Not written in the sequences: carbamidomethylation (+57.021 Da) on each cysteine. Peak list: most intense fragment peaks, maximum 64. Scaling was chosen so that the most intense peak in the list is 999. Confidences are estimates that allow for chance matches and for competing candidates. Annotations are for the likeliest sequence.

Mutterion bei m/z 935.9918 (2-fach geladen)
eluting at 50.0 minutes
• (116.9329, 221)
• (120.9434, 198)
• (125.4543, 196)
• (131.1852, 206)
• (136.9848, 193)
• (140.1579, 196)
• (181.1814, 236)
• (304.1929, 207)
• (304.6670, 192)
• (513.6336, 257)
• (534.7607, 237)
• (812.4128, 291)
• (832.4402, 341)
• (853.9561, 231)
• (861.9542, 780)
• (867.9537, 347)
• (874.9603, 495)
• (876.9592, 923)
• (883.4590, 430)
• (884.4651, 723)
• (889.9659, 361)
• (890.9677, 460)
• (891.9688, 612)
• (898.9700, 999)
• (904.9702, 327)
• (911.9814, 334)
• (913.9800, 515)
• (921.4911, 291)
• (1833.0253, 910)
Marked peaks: nothing assigned
Ranked matches: none found
Neutral mass: 1869.969 Da

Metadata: The sample was taken from Homo sapiens. Sample conditions: strain: TC-71; material: extracellular vesicles from cell culture medium; health: Ewing sarcoma; medium: IMDM with 10% vesicle-depleted fetal bovine serum; time: 24 h conditioning; extract: RIPA lysate, tryptic digest. Enzymatic digestion was performed using trypsin. Data acquired on Q Exactive.